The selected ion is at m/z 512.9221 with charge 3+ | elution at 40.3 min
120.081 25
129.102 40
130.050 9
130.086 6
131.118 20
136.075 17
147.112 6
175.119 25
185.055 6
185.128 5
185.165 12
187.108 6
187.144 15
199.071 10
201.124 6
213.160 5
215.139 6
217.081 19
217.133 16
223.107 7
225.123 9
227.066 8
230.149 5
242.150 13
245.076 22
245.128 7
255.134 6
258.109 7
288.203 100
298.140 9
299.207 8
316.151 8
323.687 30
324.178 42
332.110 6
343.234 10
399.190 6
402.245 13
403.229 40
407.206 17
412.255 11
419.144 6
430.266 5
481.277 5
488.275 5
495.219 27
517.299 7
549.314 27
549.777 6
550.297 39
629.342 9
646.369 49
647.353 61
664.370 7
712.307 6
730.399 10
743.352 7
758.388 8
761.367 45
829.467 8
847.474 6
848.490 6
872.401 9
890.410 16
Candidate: KTISSEDEPFN(+0.98)LR (prob. 0.95)
Monoisotopic mass: 1535.7468 Da | Intensity explained: 57% | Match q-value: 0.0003 | Neutral mass: 1535.744 Da | Order not shown by the fragments: K1-T2, E6-D7
Interpreted peaks:
288.203,y2
647.353,y5
761.367,b7
324.178,y5^2
403.229,y3
550.297,y4
175.119,y1
120.081,immonium F
245.076,int(ED)
217.081,int(SE)
890.410,b8
217.133,int(PF-28)
187.144,int(TI-28)
412.255,b4-18
199.071,int(SE-18)
343.234,b3
872.401,b8-18
227.066,int(ED-18)
758.388,y6-18
517.299,b5
743.352,b7-18
245.128,int(PF)
215.139,int(TI)
201.124,int(IS)
419.144,int(SSED)
332.110,int(SED)
430.266,b4
230.149,b2

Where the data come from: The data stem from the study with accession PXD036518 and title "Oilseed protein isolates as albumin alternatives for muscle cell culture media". Sample details: organism: Glycine max; material: soybean protein isolate; extract: alkaline extraction, acid precipitation, soluble at pH 7.2, ultrafiltration 3 kDa. Peptides were generated by digestion with trypsin. Spectra from Orbitrap Exploris 480, fragmentation method HCD.